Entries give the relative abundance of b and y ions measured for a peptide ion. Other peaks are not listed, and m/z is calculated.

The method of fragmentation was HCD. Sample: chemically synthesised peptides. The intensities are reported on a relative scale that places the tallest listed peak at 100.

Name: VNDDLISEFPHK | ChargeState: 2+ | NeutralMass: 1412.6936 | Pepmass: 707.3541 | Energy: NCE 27
#m/e  Abundance  annotation
147.113  8.0  y1
214.119  26.0  b2
284.172  10.0  y2
329.146  12.0  b3
381.224  47.0  y3
429.229  1.0  y7^2
444.173  24.0  b4
528.293  20.0  y4
543.285  3.0  y9^2
557.257  21.0  b5
600.798  6.0  y10^2
657.336  12.0  y5
657.820  15.0  y11^2
670.341  7.0  b6
744.367  100.0  y6
757.373  1.0  b7
857.452  65.0  y7
886.415  1.0  b8
970.536  17.0  y8
1033.484  1.0  b9
1085.563  15.0  y9
1200.589  33.0  y10
1267.595  3.0  b11
1314.632  6.0  y11

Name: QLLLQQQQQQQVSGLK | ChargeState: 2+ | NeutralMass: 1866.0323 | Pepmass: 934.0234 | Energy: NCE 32
#m/e  Abundance  annotation
147.113  21.0  y1
242.150  90.0  b2
260.197  7.0  y2
317.218  26.0  y3
355.234  100.0  b3
404.250  72.0  y4
468.318  15.0  b4
503.319  27.0  y5
596.377  7.0  b5
631.377  22.0  y6
636.339  1.0  y11^2
700.368  2.0  y12^2
724.435  4.0  b6
756.910  1.0  y13^2
759.436  22.0  y7
852.494  5.0  b7
887.495  22.0  y8
1015.553  27.0  y9
1143.612  29.0  y10
1236.670  4.0  b10
1271.670  34.0  y11
1364.728  4.0  b11
1399.729  25.0  y12
1512.813  17.0  y13
1625.897  7.0  y14

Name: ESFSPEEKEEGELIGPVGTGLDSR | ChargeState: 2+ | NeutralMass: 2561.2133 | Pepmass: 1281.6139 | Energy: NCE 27
#m/e  Abundance  annotation
262.151  83.3  y2
547.283  8.3  y5
705.353  25.0  y7
901.474  25.0  y9
958.495  100.0  y10
1056.526  41.7  y20^2
1063.458  8.3  b9
1071.579  25.0  y11
1100.042  16.7  y21^2
1173.577  8.3  y22^2
1184.663  16.7  y12
1192.500  16.7  b10
1217.093  8.3  y23^2
1370.727  25.0  y14
1499.770  8.3  y15
1604.733  33.3  b14
1628.813  16.7  y16

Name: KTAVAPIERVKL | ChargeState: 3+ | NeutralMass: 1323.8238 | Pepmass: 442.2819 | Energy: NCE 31
#m/e  Abundance  annotation
132.102  28.0  y1
230.150  7.0  b2
258.187  2.0  y4^2
260.197  9.0  y2
284.676  5.0  b6^2
301.187  5.0  b3
400.255  16.0  b4
427.777  100.0  y7^2
463.295  46.0  y8^2
471.293  45.0  b5
483.790  2.0  b9^2
512.829  11.0  y9^2
515.366  8.0  y4
533.324  7.0  b10^2
548.348  22.0  y10^2
568.345  5.0  b6
597.372  15.0  b11^2
598.872  32.0  y11^2
644.409  42.0  y5
757.493  28.0  y6
854.546  96.0  y7
925.583  34.0  y8
1024.651  7.0  y9
1065.641  3.0  b10

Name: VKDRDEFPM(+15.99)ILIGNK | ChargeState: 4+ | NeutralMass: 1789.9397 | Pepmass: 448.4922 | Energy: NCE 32
#m/e  Abundance  annotation
147.113  16.0  y1
216.134  3.0  y4^2
261.156  20.0  y2
272.676  1.0  y5^2
318.177  55.0  y3
329.835  1.0  b8^3
372.188  3.0  b6^2
378.846  2.0  b9^3
431.261  97.0  y4
445.722  100.0  b7^2
451.262  1.0  y8^2
494.248  54.0  b8^2
544.345  26.0  y5
567.766  66.0  b9^2
614.326  4.0  b5
624.308  11.0  b10^2
657.429  7.0  y6
743.368  5.0  b6
890.437  19.0  b7
1134.525  6.0  b9

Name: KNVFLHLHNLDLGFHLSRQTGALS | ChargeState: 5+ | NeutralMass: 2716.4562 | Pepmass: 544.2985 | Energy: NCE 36
#m/e  Abundance  annotation
106.050  100.0  y1
110.071  52.0  immonium H
219.134  10.0  y2
243.145  4.0  b2
247.147  1.0  b6^3
342.214  5.0  b3
368.542  3.0  b9^3
370.216  7.0  b6^2
444.579  3.0  b11^3
489.282  3.0  b4
495.288  6.0  b8^2
535.291  4.0  y10^2
552.309  7.0  b9^2
576.299  1.0  y6
595.990  3.0  b15^3
602.366  4.0  b5
608.851  5.0  b10^2
637.336  1.0  y12^2
666.365  13.0  b11^2
714.729  2.0  b18^3
722.907  2.0  b12^2
739.425  4.0  b6
751.417  9.0  b13^2
757.415  2.0  b19^3
791.098  6.0  b20^3
810.105  14.0  b21^3
819.432  3.0  y8
824.952  8.0  b14^2
833.784  9.0  b22^3
852.509  4.0  b7
893.481  1.0  b15^2

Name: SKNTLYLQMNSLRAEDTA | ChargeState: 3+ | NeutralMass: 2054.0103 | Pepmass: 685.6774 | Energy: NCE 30
#m/e  Abundance  annotation
191.103  78.0  y2
216.134  43.0  b2
306.130  12.0  y3
330.177  15.0  b3
354.190  7.0  b6^2
410.732  13.0  b7^2
431.225  22.0  b4
474.761  19.0  b8^2
544.309  60.0  b5
618.288  7.0  y11^2
662.310  27.0  y6
707.372  100.0  b6
775.394  55.0  y7
820.456  47.0  b7
862.427  71.0  y8
863.427  37.0  y15^2
875.451  17.0  b15^2
932.965  62.0  b16^2
948.515  45.0  b8
976.469  100.0  y9
983.489  19.0  b17^2
984.496  8.0  y17^2
1107.510  73.0  y10
1235.568  18.0  y11

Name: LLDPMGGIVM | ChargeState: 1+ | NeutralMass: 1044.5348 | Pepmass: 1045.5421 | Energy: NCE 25
#m/e  Abundance  annotation
249.127  2.0  y2
342.202  4.0  b3
570.296  10.0  b5
627.317  14.0  b6
684.339  38.0  b7
704.347  55.0  y7
797.423  100.0  b8
819.374  14.0  y8
896.491  52.0  b9

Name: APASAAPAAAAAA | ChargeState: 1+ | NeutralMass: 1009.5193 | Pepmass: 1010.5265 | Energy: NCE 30
#m/e  Abundance  annotation
169.097  19.0  b2
232.129  1.0  y3
240.134  44.0  b3
303.166  2.0  y4
327.166  27.0  b4
374.203  4.0  y5
398.203  80.0  b5
469.241  83.0  b6
542.293  100.0  y7
566.293  18.0  b7
613.330  15.0  y8
637.330  34.0  b8
708.367  40.0  b9
779.405  35.0  b10
850.442  22.0  b11
921.479  12.0  b12
939.489  1.0  y12

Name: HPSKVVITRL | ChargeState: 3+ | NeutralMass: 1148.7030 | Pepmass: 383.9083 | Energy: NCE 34
#m/e  Abundance  annotation
132.102  6.0  y1
235.119  60.7  b2
275.161  8.3  b5^2
288.203  4.8  y2
322.151  3.6  b3
324.695  2.4  b6^2
389.251  79.8  y3
414.787  2.4  y7^2
450.246  3.6  b4
458.303  2.4  y8^2
502.335  100.0  y4
506.829  4.8  y9^2
549.314  4.8  b5
601.403  84.5  y5
648.383  1.2  b6
700.472  29.8  y6
828.567  6.0  y7
915.599  14.3  y8

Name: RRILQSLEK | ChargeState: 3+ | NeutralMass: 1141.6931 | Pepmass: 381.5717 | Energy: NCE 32
#m/e  Abundance  annotation
147.113  29.0  y1
157.108  6.0  b2^2
270.192  6.0  b4^2
276.155  5.0  y2
334.222  30.0  b5^2
377.738  100.0  b6^2
434.280  36.0  b7^2
476.271  7.0  y4
498.801  43.0  b8^2
539.378  4.0  b4
667.436  3.0  b5
754.468  7.0  b6

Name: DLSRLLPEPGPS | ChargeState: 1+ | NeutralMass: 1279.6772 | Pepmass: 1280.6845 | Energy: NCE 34
#m/e  Abundance  annotation
203.103  10.0  y2
229.118  2.0  b2
260.124  6.0  y3
316.150  2.0  b3
357.177  71.0  y4
472.251  16.0  b4
486.219  2.0  y5
583.272  34.0  y6
585.336  9.0  b5
696.356  9.0  y7
698.420  22.0  b6
795.472  2.0  b7
924.515  100.0  b8
965.541  3.0  y9
1052.573  3.0  y10
1078.589  7.0  b10
1165.658  52.0  y11
1175.642  5.0  b11

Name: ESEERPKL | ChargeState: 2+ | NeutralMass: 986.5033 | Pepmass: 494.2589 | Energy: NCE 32
#m/e  Abundance  annotation
132.102  56.0  y1
217.082  23.0  b2
257.179  3.0  y4^2
260.197  15.0  y2
321.700  17.0  y5^2
346.124  4.0  b3
357.250  31.0  y3
386.222  14.0  y6^2
428.712  91.0  b7^2
429.738  48.0  y7^2
513.351  51.0  y4
631.268  20.0  b5
642.393  88.0  y5
728.321  14.0  b6
771.436  100.0  y6
856.416  43.0  b7
858.468  70.0  y7